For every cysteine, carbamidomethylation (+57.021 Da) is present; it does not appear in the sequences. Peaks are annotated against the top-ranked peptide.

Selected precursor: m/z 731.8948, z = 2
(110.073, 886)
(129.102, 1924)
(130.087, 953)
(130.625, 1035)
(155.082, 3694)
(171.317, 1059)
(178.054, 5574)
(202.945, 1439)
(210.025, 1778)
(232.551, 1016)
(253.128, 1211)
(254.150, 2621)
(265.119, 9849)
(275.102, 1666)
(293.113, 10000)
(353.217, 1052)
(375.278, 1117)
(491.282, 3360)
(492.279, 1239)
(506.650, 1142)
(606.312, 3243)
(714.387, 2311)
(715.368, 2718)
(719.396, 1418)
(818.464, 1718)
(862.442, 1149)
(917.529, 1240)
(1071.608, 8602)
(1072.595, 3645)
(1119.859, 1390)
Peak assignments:
491.282  y4+
606.312  y5+
719.396  y6+
818.464  y7+
917.529  y8+
1071.608  y10+
293.113  b2+
129.102  y1-H2O+
130.087  y1-NH3+
275.102  b2-H2O+
265.119  a2+
155.082  internal-PG
254.150  internal-VPG
353.217  internal-VPGV
Proposed peptide: EYVPGVVLN[Deamidated]SKEK, 0.98
Formula: C66H107N15O22 | Precursor mass error: +2.4 ppm | Intensity explained: 64% | Source protein: Uncharacterized protein (LtaPh_2624200, A0A640KK23) | Location: 45-57 | Measured neutral mass: 1461.775 Da | Residues whose order the peaks leave open: E1-Y2, P4-G5, S10-K13

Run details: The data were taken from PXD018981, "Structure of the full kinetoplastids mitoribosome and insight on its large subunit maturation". The study covers Leishmania tarentolae and Trypanosoma cruzi cruzi. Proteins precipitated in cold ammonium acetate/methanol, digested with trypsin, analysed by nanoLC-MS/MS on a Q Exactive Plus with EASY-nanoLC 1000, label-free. The protease here was trypsin.